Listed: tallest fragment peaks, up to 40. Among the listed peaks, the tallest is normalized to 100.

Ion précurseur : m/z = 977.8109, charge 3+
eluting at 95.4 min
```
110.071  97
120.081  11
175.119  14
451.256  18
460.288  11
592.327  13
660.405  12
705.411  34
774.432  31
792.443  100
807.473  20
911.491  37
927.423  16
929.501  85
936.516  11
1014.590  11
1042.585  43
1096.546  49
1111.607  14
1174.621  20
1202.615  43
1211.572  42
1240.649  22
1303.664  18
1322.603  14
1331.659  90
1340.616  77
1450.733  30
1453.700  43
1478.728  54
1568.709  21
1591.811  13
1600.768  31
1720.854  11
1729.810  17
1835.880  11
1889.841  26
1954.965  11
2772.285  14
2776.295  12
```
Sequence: (tmtpro)-ETGLSHLC(cam)EFIEDC(cam)EFTVLATR, 0.99
Mods: a TMTpro tag on the N-terminus, carbamidomethylation on C8 and carbamidomethylation on C14 | Formula: C121[13C]7H200N30[15N]2O42S2 | Calculated monoisotopic mass: 2930.4115 Da | Mass error: -0.2 ppm | Explained intensity: 90% | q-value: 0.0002 | Source protein: Coatomer subunit gamma-1 (Copg1, Q4AEF8) | Protein positions: 433-454 | Organism: Rattus norvegicus | Observed mass: 2930.411 Da
Peak labels:
175.119 → y1
460.288 → y4
660.405 → y6
807.473 → y7
936.516 → y8
1096.546 → y9
1211.572 → y10
1340.616 → y11
1453.700 → y12
1600.768 → y13
1729.810 → y14
1889.841 → y15
592.327 → b3
705.411 → b4
792.443 → b5
929.501 → b6
1042.585 → b7
1202.615 → b8
1331.659 → b9
1478.728 → b10
1591.811 → b11
1720.854 → b12
1835.880 → b13
1322.603 → y11-H2O
774.432 → b5-H2O
911.491 → b6-H2O
1014.590 → a7
1174.621 → a8
1303.664 → a9
1450.733 → a10
110.071 → H immonium
120.081 → F immonium

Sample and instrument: Origin (species): Rattus norvegicus. Experimental condition: material: hippocampus; time: aged (70 weeks old at start); tmt mix: ethanol gavage and water gavage rats; fraction: 20. Digestion enzyme: trypsin. The experiment used Q Exactive HF as its mass spectrometer.